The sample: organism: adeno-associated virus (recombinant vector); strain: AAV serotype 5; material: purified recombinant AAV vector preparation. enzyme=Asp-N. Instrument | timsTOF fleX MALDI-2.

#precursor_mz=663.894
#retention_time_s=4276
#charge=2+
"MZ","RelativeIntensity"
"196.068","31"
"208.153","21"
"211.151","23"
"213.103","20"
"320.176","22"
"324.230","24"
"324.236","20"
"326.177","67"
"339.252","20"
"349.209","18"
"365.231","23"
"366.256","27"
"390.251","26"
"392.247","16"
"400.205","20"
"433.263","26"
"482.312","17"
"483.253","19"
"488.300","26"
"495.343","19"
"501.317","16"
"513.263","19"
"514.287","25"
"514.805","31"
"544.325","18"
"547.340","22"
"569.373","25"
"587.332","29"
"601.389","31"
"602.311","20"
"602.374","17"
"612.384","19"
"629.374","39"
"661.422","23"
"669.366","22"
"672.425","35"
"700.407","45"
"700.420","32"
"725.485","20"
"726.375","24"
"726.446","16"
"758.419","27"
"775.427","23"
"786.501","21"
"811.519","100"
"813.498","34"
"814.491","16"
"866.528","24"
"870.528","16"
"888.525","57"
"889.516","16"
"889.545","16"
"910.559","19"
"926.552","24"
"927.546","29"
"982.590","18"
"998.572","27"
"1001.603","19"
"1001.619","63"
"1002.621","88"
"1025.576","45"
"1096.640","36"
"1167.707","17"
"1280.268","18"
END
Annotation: 326.177 [b3], 1001.619 [y9], 888.525 [y8], 1025.576 [b9], 758.419 [b6], 569.373 [y6], 602.311 [b5], 501.317 [y9^2]
Candidate sequences:
#1 DPILYRPVAVAL (prob. 90%)
Calculated monoisotopic mass: 1325.7707 Da; Explained intensity: 18%; Bonds covered: 5 of 11; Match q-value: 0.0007